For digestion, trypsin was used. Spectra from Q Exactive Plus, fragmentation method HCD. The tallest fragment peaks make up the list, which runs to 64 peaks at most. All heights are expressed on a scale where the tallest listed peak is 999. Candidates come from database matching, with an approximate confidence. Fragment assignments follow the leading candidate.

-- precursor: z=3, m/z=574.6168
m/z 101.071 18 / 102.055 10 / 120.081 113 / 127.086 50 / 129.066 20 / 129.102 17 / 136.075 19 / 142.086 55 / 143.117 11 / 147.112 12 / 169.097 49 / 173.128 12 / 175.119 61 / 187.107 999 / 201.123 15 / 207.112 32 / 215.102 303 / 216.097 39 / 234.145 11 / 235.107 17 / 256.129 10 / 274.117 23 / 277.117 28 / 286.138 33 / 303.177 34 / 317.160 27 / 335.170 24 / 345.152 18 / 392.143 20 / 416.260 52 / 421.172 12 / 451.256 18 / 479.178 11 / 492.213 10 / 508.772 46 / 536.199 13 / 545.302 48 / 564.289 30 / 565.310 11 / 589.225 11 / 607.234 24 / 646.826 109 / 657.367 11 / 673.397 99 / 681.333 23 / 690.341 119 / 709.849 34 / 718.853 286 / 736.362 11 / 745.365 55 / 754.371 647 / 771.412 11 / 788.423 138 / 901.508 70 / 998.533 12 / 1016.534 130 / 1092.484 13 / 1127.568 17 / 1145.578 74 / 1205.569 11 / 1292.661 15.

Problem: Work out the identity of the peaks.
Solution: 101.071 Q immonium, 102.055 E immonium, 120.081 F immonium, 129.066 internal AG, 175.119 y1, 187.107 a2, 207.112 internal SF-CO, 215.102 b2, 216.097 internal AGS, 235.107 internal SF, 277.117 internal FE, 286.138 b3, 303.177 y2, 392.143 internal FED, 416.260 y3, 421.172 internal GSFE, 451.256 y7^2, 479.178 internal SFED, 508.772 y8^2, 545.302 y4, 564.289 y9-H2O^2, 646.826 y10^2, 673.397 y5, 681.333 y11-H2O^2, 690.341 y11^2, 709.849 y12-H2O^2, 718.853 y12^2, 745.365 y13-H2O^2, 754.371 y13^2, 788.423 y6, 901.508 y7, 998.533 y8-H2O, 1016.534 y8, 1127.568 y9-H2O, 1145.578 y9

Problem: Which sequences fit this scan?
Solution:
1. DVAGSFEDIDKEIQR: 0.99

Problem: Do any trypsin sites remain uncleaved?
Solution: 1; cleavage was missed after K11.

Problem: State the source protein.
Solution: Uncharacterized protein (Mp_5g17910, A0AAF6BJH9), residues 391 to 405; number of other genes with the same peptide: 1.

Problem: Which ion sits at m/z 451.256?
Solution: The ion observed at m/z 451.256 is y7^2. It represents the last 7 residues (IDKEIQR), charge 2+.